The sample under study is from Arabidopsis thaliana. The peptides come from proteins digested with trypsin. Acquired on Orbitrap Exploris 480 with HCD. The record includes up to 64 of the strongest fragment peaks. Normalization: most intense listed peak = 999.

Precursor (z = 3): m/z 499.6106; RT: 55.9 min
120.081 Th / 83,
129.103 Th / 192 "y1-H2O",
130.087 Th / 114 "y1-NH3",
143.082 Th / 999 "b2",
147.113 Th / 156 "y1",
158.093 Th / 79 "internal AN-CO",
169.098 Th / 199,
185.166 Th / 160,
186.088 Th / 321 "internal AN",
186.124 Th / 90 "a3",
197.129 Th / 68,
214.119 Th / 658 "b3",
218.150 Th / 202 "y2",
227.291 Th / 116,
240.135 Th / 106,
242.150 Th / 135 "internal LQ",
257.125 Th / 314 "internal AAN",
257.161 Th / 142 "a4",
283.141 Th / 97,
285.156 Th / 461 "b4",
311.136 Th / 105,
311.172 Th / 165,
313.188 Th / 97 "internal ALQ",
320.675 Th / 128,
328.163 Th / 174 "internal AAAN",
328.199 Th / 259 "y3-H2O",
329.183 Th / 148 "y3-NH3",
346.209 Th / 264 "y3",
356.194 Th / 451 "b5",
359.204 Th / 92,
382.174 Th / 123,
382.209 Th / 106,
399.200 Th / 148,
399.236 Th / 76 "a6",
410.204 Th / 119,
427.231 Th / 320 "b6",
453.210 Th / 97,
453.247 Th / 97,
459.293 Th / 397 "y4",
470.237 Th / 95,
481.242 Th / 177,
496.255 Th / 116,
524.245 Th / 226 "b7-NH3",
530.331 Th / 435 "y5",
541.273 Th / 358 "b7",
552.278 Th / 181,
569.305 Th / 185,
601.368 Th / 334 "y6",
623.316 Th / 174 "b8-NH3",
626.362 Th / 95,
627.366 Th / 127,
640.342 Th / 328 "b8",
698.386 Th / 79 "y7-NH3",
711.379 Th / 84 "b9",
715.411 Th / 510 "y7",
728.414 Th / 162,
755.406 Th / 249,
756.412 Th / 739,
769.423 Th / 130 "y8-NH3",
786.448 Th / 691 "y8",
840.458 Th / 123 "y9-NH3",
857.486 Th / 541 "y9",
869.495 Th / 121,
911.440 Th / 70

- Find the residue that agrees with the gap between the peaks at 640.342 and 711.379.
  gap=71.037; residue=alanine (A); residue mass=71.037

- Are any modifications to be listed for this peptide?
  The answer is no.

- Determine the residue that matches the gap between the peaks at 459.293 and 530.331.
  gap=71.038; residue=alanine (A); residue mass=71.037

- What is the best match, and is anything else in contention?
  {"AAAAAANVAANAALQAK": 0.99}